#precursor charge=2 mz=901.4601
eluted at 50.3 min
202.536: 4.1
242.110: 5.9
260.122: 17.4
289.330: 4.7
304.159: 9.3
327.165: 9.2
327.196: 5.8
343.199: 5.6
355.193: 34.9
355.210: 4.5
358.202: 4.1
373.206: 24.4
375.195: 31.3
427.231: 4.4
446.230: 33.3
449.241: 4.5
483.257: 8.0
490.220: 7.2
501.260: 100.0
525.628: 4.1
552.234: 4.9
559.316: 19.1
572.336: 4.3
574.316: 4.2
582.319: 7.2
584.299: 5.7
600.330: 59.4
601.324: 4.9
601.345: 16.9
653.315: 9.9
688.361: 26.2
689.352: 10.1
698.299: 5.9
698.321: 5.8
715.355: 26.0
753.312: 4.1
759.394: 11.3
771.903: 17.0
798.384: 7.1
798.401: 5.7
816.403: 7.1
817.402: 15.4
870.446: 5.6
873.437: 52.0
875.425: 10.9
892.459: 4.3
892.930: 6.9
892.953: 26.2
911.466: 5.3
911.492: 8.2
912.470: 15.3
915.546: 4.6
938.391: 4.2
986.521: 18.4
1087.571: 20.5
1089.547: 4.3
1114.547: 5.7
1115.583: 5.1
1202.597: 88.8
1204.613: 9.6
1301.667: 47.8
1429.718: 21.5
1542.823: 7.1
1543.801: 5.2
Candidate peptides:
1) [Carbamidomethyl]-TTLQVDTLNAELAAER (prob. 70%)
Precursor neutral mass: 1800.906 Da
Assigned peaks:
304.159  y2
375.195  y3
446.230  y4
559.316  y5
688.361  y6
759.394  y7
873.437  y8
986.521  y9
1087.571  y10
1202.597  y11
1301.667  y12
1429.718  y13
771.903  y14(2+)
260.122  b2
373.206  b3
501.260  b4
600.330  b5
715.355  b6
816.403  b7
242.110  b2-H2O
355.193  b3-H2O
483.257  b4-H2O
582.319  b5-H2O
698.321  b6-NH3
798.401  b7-H2O
911.466  b8-H2O
912.470  b8-NH3
572.336  a5
892.459  precursor-H2O(2+)
892.953  precursor-NH3(2+)

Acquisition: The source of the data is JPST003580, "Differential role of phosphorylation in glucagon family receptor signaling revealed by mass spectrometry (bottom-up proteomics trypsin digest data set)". The sample under study is from Homo sapiens. The peptides come from proteins digested with trypsin.